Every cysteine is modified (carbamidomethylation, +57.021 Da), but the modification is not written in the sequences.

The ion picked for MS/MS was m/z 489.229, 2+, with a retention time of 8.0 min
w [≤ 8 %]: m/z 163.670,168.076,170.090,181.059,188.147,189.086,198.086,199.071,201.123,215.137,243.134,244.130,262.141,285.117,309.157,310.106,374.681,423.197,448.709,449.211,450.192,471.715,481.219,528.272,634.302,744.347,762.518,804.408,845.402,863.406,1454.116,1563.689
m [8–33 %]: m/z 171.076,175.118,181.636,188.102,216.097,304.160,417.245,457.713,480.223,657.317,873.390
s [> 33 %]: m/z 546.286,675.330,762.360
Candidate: NTSEELER [99%]
Calculated mass: 976.4462 Da
Matched intensity: 75%
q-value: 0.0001
Species: Saccharomyces cerevisiae
Matched peaks: 175.118 -> y1 | 304.160 -> y2 | 417.245 -> y3 | 546.286 -> y4 | 675.330 -> y5 | 762.360 -> y6 | 863.406 -> y7 | 216.097 -> b2 | 528.272 -> y4-H2O | 657.317 -> y5-H2O | 744.347 -> y6-H2O | 845.402 -> y7-H2O | 423.197 -> y7-H2O²⁺ | 198.086 -> b2-H2O | 199.071 -> b2-NH3 | 285.117 -> b3-H2O | 188.102 -> a2 | 480.223 -> precursor-H2O²⁺ | 171.076 -> TS-H2O internal | 189.086 -> TS internal | 215.137 -> EL-CO internal | 243.134 -> EL internal

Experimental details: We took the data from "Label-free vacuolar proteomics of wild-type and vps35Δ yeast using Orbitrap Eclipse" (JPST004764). Organism: Saccharomyces cerevisiae. Sample conditions: strain: BY4741; material: isolated vacuoles; genotype: vps35 deletion; time: stationary phase. Peptides were generated by digestion with trypsin. The peptide ions were fragmented by HCD; the mass spectrometer was Orbitrap Eclipse.